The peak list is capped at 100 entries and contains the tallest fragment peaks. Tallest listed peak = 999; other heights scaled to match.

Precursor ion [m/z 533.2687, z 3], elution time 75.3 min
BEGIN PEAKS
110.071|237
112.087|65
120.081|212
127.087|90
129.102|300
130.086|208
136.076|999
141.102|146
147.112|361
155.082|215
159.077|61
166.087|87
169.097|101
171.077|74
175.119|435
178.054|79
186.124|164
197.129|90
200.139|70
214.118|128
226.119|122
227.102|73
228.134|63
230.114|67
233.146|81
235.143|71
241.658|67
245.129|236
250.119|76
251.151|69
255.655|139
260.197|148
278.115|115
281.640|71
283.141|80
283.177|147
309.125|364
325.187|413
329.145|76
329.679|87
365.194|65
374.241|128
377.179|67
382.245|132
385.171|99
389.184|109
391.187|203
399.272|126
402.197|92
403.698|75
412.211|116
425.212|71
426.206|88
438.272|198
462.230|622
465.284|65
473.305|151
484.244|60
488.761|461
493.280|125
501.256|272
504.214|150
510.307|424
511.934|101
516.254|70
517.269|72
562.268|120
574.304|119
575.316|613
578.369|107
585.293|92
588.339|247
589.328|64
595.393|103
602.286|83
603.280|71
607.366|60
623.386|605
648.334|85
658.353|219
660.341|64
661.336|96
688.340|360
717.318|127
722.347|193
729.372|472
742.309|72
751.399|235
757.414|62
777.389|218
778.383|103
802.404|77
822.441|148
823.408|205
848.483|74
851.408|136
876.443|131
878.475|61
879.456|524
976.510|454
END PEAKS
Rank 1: [+57.0215]-TDKVFEVM[+15.9949]LATDR
Estimated confidence: likely, 80%
Not ruled out: TDK[+57.0215]VFEVM[+15.9949]LATDR (unlikely, 5%)
Taxon: Mus musculus; Neutral mass: 1596.784 Da
Labelled peaks under the best match: 462.230: y4, 575.316: y5, 175.119: y1, 658.353: y6-CH4SO, 120.081: F immonium, 722.347: y6, 876.443: b7, 511.934: parent-CH4SO+++, 385.171: b3-NH3, 402.197: b3, 648.334: b5, 112.087: R-NH3 immonium, 757.414: y7-CH4SO, 159.077: b1, 484.244: b4-NH3

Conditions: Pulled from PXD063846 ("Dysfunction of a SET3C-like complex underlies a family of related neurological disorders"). In terms of species, the sample is from Mus musculus. Enzymatic digestion was performed using trypsin. Ions fragmented via HCD.